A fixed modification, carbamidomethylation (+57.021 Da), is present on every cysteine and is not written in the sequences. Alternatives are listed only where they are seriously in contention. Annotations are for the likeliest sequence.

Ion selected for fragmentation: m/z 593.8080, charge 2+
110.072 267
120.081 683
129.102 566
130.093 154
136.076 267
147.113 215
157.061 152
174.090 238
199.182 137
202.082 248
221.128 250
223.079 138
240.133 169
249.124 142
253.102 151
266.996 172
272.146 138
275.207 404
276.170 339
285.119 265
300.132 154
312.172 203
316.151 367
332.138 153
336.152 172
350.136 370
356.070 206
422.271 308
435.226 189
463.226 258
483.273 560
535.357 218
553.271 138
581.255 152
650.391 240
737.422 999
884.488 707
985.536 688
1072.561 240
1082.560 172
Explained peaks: 147.11 [y_1 +K]; 275.21 [y_2 +K]; 422.27 [y_3 +F]; 535.36 [y_4 +L]; 650.39 [y_5 +D]; 737.42 [y_6 +S]; 884.49 [y_7 +F]; 985.54 [y_8 +T]; 1072.56 [y_9 +S]; 202.08 [b_2 +NS]; 129.10 [y_1-H2O]; 285.12 [b_3-H2O]; 174.09 [a_2]; 221.13 [internal TF-CO]; 249.12 [internal TF]; 276.17 [internal FK]; 316.15 [internal SDL]; 336.15 [internal STF]; 350.14 [internal FSD]; 120.08 [F immonium]
Suggested sequence: NSTFSDLFKK (secure, 99%)
Modifications: none
Formula: C54H83N13O17
Calculated monoisotopic mass: 1185.6030 Da
Explained intensity: 66%
Backbone bonds with an ion: 9 of 9
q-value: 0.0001
Protein: Transketolase (TKT, G1TAH7)
Organism: Oryctolagus cuniculus
Observed mass: 1185.601 Da

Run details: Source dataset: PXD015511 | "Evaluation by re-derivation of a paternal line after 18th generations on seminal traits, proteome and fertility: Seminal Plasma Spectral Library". Sample: Oryctolagus cuniculus. Sample conditions: strain: paternal line R; material: seminal plasma; extract: 1D SDS-PAGE gel slices, in-gel trypsin digest. Peptides were generated by digestion with trypsin. These spectra were measured on TripleTOF 5600.